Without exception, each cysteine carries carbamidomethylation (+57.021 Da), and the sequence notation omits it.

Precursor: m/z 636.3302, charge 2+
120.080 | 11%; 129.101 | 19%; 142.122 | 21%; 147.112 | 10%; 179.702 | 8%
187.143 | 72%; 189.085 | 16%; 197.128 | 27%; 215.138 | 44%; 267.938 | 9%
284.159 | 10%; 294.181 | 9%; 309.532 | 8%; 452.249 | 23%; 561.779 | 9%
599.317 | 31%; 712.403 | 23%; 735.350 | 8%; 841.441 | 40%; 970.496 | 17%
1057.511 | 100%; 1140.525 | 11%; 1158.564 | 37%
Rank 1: LTSEELFSAFK
Confidence: confident, 99%
Modifications: none
Elemental formula: C59H90N12O19
Theoretical neutral mass: 1270.6445 Da
Error: +1.0 ppm
Explained intensity: 87%
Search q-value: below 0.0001
Protein: m7GpppN-mRNA hydrolase dcap-2 (dcap-2, O62255)
Location: 430-440
Organism: Caenorhabditis elegans
Observed mass: 1270.646 Da
Order not shown by the fragments: S8-A9
Explained peaks: 120.080 (imm. F), 129.101 (y1-18), 147.112 (y1), 187.143 (a2), 189.085 (internal TS), 197.128 (b2-18), 215.138 (b2), 284.159 (b3-18), 294.181 (y2), 452.249 (y4), 599.317 (y5), 712.403 (y6), 841.441 (y7), 970.496 (y8), 1057.511 (y9), 1158.564 (y10)

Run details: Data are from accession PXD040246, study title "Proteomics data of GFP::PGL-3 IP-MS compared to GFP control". Species of origin: Caenorhabditis elegans. Sample conditions: material: embryos; treatment: heat stress (26 °C); extract: GFP-Trap immunoprecipitation. Enzyme used for proteolysis: trypsin. The mass spectrometer used was Orbitrap Exploris 480, with HCD as the fragmentation method.